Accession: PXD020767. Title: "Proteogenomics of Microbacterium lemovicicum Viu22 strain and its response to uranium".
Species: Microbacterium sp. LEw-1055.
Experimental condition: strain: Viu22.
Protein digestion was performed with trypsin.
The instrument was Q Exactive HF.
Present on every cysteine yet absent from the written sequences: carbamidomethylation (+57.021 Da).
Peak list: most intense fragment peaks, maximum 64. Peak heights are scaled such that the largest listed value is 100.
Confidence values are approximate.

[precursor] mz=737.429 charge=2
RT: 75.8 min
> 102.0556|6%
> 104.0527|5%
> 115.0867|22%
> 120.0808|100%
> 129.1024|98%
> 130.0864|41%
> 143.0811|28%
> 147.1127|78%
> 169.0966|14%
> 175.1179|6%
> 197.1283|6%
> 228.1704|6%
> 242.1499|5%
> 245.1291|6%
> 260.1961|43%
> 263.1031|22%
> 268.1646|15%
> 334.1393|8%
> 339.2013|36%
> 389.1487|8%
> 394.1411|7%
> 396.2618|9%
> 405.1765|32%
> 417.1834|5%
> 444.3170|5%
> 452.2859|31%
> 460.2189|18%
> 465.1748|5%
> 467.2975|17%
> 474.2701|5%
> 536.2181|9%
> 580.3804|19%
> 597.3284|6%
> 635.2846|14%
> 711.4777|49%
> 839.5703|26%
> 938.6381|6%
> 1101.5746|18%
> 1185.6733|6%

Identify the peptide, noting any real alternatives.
{"AAFDMVKPAVAIIK": "99%"}

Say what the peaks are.
147.1127 (y1), 260.1961 (y2), 444.3170 (y4), 711.4777 (y7), 839.5703 (y8), 938.6381 (y9), 143.0811 (b2), 405.1765 (b4), 536.2181 (b5), 635.2846 (b6), 1101.5746 (b11), 129.1024 (y1-H2O), 130.0864 (y1-NH3), 115.0867 (a2), 169.0966 (int PA), 228.1704 (int VK), 242.1499 (int AVA), 263.1031 (int FD), 268.1646 (int PAV), 334.1393 (int AFD), 339.2013 (int PAVA), 394.1411 (int FDM), 396.2618 (int VKPA), 452.2859 (int PAVAI), 104.0527 (imm. M), 120.0808 (imm. F)

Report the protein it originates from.
Bifunctional purine biosynthesis protein PurH (purH, A0A4Y3QIF2, Microbacterium testaceum), residues 277 to 290.

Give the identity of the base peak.
At m/z 120.0808 the ion is imm. F, which denotes the immonium ion of phenylalanine.